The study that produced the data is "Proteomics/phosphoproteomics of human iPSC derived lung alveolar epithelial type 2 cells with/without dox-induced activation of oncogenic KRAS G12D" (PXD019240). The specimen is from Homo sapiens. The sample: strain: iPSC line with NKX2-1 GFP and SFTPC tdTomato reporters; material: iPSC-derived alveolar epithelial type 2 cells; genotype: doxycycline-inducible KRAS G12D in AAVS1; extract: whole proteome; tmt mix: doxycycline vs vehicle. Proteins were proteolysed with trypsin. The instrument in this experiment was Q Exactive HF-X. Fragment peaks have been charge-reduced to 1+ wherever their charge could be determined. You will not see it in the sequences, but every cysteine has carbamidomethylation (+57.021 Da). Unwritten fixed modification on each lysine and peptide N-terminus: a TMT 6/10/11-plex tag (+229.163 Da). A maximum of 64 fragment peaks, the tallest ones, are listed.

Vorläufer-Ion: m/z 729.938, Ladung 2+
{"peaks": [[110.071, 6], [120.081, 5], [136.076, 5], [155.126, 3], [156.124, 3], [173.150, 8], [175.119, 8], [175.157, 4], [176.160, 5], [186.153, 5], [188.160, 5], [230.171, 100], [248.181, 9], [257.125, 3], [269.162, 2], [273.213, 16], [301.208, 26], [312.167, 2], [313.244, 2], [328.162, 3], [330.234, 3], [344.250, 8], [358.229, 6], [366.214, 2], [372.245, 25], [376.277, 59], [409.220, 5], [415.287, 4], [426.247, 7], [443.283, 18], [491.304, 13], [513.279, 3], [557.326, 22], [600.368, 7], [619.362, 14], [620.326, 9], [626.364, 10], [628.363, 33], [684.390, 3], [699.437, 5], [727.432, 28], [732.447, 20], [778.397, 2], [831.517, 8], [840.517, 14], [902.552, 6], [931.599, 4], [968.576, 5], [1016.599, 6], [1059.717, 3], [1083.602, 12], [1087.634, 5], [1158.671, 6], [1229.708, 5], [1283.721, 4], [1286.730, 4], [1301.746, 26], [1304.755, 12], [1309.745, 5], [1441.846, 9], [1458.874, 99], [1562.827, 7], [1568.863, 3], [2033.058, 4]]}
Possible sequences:
1) AAANAVLQDK (high, 99%)
Mods: only the fixed ones
Molecular formula: C58[13C]8H113N15[15N]2O19
Share of listed intensity explained: 73%
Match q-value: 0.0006
Species: Homo sapiens
Neutral mass: 1457.861 Da
Residues the ladder does not order: none
Peaks accounted for:
mz,ion
376.277,y1
491.304,y2
619.362,y3
732.447,y4
831.517,y5
902.552,y6
1016.599,y7
1087.634,y8
1158.671,y9
301.208,b1
372.245,b2
443.283,b3
557.326,b4
628.363,b5
727.432,b6
840.517,b7
968.576,b8
1083.602,b9
273.213,a1
344.250,a2
415.287,a3
600.368,a5
699.437,a6
1458.874,parent
257.125,int(AAN)
328.162,int(AANA)
230.171,cleaved tag